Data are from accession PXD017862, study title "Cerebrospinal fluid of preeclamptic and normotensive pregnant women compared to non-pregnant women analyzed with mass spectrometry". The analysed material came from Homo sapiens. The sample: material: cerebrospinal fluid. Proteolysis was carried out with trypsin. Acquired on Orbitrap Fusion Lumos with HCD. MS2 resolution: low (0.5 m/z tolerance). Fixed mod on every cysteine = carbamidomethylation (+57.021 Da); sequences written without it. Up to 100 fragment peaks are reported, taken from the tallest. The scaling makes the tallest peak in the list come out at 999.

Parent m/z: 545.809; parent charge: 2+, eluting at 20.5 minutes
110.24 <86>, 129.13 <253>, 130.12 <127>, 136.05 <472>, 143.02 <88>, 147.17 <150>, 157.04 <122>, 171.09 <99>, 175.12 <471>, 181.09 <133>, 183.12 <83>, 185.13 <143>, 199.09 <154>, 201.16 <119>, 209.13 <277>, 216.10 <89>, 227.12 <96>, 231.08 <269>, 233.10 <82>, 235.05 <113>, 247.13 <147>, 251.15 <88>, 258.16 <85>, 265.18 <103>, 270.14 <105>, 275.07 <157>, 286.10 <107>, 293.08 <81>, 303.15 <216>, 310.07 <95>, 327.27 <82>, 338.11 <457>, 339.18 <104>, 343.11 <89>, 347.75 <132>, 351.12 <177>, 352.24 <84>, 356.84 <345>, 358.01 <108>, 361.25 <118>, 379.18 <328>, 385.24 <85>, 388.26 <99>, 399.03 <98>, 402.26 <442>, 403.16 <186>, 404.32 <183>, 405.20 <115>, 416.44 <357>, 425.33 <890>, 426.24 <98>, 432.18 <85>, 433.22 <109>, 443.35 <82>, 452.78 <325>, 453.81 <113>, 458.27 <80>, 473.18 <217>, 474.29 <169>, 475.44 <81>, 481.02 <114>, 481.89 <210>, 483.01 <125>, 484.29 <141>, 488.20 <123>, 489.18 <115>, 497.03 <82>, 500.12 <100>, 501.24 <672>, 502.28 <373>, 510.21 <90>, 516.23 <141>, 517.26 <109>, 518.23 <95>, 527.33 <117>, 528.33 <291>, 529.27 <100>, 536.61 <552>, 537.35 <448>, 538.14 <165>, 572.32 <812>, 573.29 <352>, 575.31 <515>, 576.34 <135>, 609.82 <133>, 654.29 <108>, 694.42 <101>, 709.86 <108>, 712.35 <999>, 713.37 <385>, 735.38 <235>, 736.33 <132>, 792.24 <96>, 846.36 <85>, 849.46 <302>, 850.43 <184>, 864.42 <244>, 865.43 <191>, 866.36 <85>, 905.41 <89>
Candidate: GAIHHTISVR
Posterior probability: 99%
Mods: none
Calculated monoisotopic mass: 1089.6043 Da
Share of listed intensity explained: 31%
Cleavages seen: 7 of 9
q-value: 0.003
From protein: Neuronal cell adhesion molecule (NRCAM, Q92823)
Position in protein: 347-356
Species: Homo sapiens
Assignments:
  175.12 y1
  361.25 y3
  474.29 y4
  575.31 y5
  712.35 y6
  356.84 y6^2
  849.46 y7
  425.33 y7^2
  481.89 y8^2
  129.13 b2
  379.18 b4
  516.23 b5
  458.27 b9^2
  694.42 y6-18
  536.61 parent-18^2
  576.34 y5 isotope
  713.37 y6 isotope
  850.43 y7 isotope